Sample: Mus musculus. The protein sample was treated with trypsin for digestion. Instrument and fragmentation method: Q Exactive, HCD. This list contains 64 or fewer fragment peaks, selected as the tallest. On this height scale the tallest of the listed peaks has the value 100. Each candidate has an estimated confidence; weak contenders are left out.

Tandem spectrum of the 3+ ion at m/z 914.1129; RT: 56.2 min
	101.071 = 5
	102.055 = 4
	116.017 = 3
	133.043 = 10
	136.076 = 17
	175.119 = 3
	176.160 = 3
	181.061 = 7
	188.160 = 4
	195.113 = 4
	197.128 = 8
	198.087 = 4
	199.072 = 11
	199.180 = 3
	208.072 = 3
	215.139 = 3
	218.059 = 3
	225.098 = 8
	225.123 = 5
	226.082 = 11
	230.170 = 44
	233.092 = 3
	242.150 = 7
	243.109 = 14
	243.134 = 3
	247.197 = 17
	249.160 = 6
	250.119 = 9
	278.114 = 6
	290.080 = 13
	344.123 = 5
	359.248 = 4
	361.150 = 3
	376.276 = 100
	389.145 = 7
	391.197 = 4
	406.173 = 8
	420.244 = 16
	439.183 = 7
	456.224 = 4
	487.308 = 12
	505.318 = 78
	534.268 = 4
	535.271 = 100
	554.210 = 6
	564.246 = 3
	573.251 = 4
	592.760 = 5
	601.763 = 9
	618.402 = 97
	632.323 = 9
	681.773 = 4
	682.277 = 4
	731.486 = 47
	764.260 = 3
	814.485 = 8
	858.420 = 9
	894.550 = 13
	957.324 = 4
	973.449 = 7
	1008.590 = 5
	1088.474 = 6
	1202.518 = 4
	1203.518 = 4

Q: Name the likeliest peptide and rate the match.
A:
- (+229.16)-W(+3.99)DPPEDDGGC(+57.02)EIQNYILEK(+229.16) (prob. 90%)

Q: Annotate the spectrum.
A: y1 376.276, y2 505.318, y3 618.402, y4 731.486, y5 894.550, y6 1008.590, b1 420.244, b2 535.271, b3 632.323, b5 858.420, b6 973.449, b7 1088.474, b9 1202.518, y1-NH3 359.248, y2-H2O 487.308, int PP 195.113, int EI-CO 215.139, int GC(+57.02) 218.059, int EI-H2O 225.123, int IQ 242.150, int QN 243.109, int EI 243.134, int NY-CO 250.119, int NY 278.114, int C(+57.02)E 290.080, int NYI 391.197, int QNY 406.173, int DPPE 439.183, int PPEDD 554.210, imm Q 101.071, imm E 102.055, imm C(cam) 133.043, imm Y 136.076, whole tag 230.170, b9 M+1 1203.518